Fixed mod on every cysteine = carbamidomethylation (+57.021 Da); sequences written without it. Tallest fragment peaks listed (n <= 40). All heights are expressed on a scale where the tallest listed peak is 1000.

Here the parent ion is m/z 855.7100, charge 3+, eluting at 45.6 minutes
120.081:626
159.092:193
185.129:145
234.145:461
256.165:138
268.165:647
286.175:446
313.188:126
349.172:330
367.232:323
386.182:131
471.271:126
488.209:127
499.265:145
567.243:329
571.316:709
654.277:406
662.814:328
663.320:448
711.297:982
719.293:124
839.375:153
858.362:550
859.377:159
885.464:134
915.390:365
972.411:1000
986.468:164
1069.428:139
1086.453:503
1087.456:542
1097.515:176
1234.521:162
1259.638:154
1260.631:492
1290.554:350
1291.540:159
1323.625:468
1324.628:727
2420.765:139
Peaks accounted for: 234.145: y2+ +SK; 349.172: y3+ +D; 567.243: y5+ +SM; 654.277: y6+ +S; 711.297: y7+ +G; 858.362: y8+ +F; 915.390: y9+ +G; 972.411: y10+ +G; 1086.453: y11+ +N; 256.165: b3+ +AAI; 313.188: b4+ +G; 499.265: b5+ +W; 986.468: b11+; 1069.428: y11-NH3+; 471.271: a5+; 185.129: internal AI; 120.081: immonium F; 159.092: immonium W; 1087.456: y11+ iso1
Top candidate: AAIGWGSASNAGSGSGFNGGFGSSMDSK as its M+1 isotope
Estimated confidence: very likely, 90%
Calculated monoisotopic mass: 2563.1034 Da; Explained intensity: 53%; Protein match: TAR DNA-binding protein 43 (TARDBP, Q13148); Order taken from the database: A1-I3, G6-A11, G12-F17, S24-M25, S27-K28

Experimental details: Taxonomy: Homo sapiens. MS/MS fragmentation: HCD.